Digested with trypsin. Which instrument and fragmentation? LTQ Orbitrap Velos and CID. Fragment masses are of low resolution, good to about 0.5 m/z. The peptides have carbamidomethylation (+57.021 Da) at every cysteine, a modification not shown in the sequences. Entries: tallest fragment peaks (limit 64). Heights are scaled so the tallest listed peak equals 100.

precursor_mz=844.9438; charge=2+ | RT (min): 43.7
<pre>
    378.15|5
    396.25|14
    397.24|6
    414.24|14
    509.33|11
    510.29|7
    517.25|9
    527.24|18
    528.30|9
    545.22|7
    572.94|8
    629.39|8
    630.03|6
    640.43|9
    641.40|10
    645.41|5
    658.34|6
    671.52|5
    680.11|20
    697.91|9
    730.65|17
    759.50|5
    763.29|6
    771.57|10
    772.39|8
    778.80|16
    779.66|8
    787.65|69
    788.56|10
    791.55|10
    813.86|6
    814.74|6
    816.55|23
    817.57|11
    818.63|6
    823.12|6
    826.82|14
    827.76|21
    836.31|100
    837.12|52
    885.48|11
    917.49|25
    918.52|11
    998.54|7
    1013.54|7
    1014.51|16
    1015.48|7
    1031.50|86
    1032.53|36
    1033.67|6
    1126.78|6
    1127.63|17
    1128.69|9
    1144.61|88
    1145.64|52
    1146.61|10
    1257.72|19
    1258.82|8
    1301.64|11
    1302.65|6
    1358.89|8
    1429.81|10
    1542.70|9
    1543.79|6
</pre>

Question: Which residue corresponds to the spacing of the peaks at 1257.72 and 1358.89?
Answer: The gap comes to 101.17. The residue that fits is threonine (T), residue mass 101.05.

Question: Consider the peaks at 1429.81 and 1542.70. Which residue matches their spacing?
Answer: A gap of 112.89 fits leucine or isoleucine (L/I), residue mass 113.08.

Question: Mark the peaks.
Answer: 517.25 y4 | 645.41 y5 +K | 759.50 y6 +N | 816.55 y7 +G | 917.49 y8 +T | 1031.50 y9 +N | 1144.61 y10 +I | 572.94 y10(2+) | 1257.72 y11 +I | 629.39 y11(2+) | 1358.89 y12 +T | 680.11 y12(2+) | 730.65 y13(2+) +T | 787.65 y14(2+) +N | 545.22 b5 | 658.34 b6 +I | 1301.64 b12 | 1429.81 b13 +Q | 1542.70 b14 +I | 1013.54 y9-H2O | 1014.51 y9-NH3 | 1127.63 y10-NH3 | 414.24 b4-H2O | 527.24 b5-H2O | 640.43 b6-H2O | 641.40 b6-NH3 | 836.31 p-H2O(2+) | 817.57 y7 M+1 | 918.52 y8 M+1 | 1015.48 y9-NH3 M+1 | 1032.53 y9 M+1 | 1128.69 y10-NH3 M+1 | 1145.64 y10 M+1 | 1258.82 y11 M+1 | 1302.65 b12 M+1 | 1543.79 b14 M+1

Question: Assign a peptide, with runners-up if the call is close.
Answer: DNTTIINTGNKEQIK (prob. 99%)

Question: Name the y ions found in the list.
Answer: y4, y5, y6, y7, y8, y9, y10, y11, y12, y13 and y14.

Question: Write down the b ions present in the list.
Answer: b5, b6, b12, b13 and b14.

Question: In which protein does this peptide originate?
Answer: Chaperonin GroEL (groEL, P0C923), residues 327 to 341.